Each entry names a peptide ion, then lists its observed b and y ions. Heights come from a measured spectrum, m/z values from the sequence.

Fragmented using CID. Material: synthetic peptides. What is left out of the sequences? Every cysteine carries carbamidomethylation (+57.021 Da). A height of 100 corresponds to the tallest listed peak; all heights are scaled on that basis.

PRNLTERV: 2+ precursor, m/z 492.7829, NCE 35
254.16(14%) b2
274.19(29%) y2
434.24(100%) b7^2
711.38(50%) b6
731.40(36%) y6

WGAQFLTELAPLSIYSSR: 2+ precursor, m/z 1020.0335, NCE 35
349.18(2%) y3
443.20(2%) b4
512.25(7%) y4
590.27(2%) b5
625.33(3%) y5
703.36(5%) b6
712.36(7%) y6
804.40(2%) b7
825.45(2%) y7
898.48(2%) y16^2
922.50(100%) y8
933.45(6%) b8
993.54(56%) y9
1046.53(10%) b9
1106.62(24%) y10
1117.57(23%) b10
1235.66(15%) y11
1327.70(2%) b12
1336.71(26%) y12
1449.79(10%) y13
1527.82(2%) b14
1596.86(6%) y14

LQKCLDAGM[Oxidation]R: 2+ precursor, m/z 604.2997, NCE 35
242.15(27%) b2
322.15(4%) y2
370.24(4%) b3
379.18(7%) y3
450.21(69%) y4
483.73(100%) y8^2
517.24(9%) b9^2
530.28(20%) b4
547.76(16%) y9^2
565.24(27%) y5
643.36(11%) b5
678.32(27%) y6
758.39(56%) b6
829.42(4%) b7
838.35(87%) y7
886.45(4%) b8
966.45(60%) y8
1033.48(2%) b9

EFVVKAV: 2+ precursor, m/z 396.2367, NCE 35
118.09(2%) y1
189.12(4%) y2
258.18(7%) y5^2
277.12(3%) b2
317.22(100%) y3
331.72(1%) y6^2
376.19(1%) b3
416.29(25%) y4
515.36(11%) y5
674.39(1%) b6

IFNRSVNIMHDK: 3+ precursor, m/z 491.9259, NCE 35
200.10(1%) y3^2
261.16(6%) b2
262.14(3%) y2
265.62(2%) y4^2
322.17(3%) y5^2
359.21(3%) b6^2
375.20(1%) b3
379.19(10%) y6^2
399.20(7%) y3
416.23(6%) b7^2
428.72(2%) y7^2
472.77(7%) b8^2
530.24(22%) y4
531.30(7%) b4
538.29(1%) b9^2
550.29(3%) y9^2
607.31(100%) y10^2
618.34(2%) b5
643.32(10%) y5
664.33(13%) b11^2
680.84(74%) y11^2
717.40(8%) b6
757.37(18%) y6
831.45(7%) b7
944.53(2%) b8

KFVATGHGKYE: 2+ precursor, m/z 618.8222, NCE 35
276.17(16%) b2
311.12(47%) y2
345.66(3%) y6^2
371.21(2%) b7^2
375.24(17%) b3
396.19(3%) y7^2
399.72(2%) b8^2
431.71(10%) y8^2
439.22(5%) y3
446.28(23%) b4
463.76(56%) b9^2
481.24(18%) y9^2
496.24(35%) y4
545.30(100%) b10^2
547.32(19%) b5
554.77(55%) y10^2
604.35(30%) b6
633.30(18%) y5
690.32(29%) y6
741.40(26%) b7
791.37(35%) y7
798.43(26%) b8
862.41(60%) y8
926.52(65%) b9
961.47(54%) y9
1089.58(3%) b10
1108.54(48%) y10

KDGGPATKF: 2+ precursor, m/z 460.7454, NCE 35
166.09(27%) y1
228.12(1%) b5^2
244.13(13%) b2
282.16(4%) y5^2
294.18(25%) y2
301.15(3%) b3
314.16(4%) b7^2
339.18(3%) y7^2
358.17(4%) b4
378.21(51%) b8^2
395.23(10%) y3
396.70(5%) y8^2
455.22(7%) b5
526.26(22%) b6
563.32(7%) y5
620.34(4%) y6
627.31(100%) b7
677.36(38%) y7
755.40(49%) b8
792.39(85%) y8

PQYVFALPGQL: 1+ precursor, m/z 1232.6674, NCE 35
389.18(7%) b3
414.23(7%) y4
488.25(10%) b4
527.32(6%) y5
598.36(1%) y6
635.32(8%) b5
706.36(31%) b6
745.42(2%) y7
819.44(100%) b7
916.49(4%) b8
973.51(2%) b9
1007.56(1%) y9
1101.57(24%) b10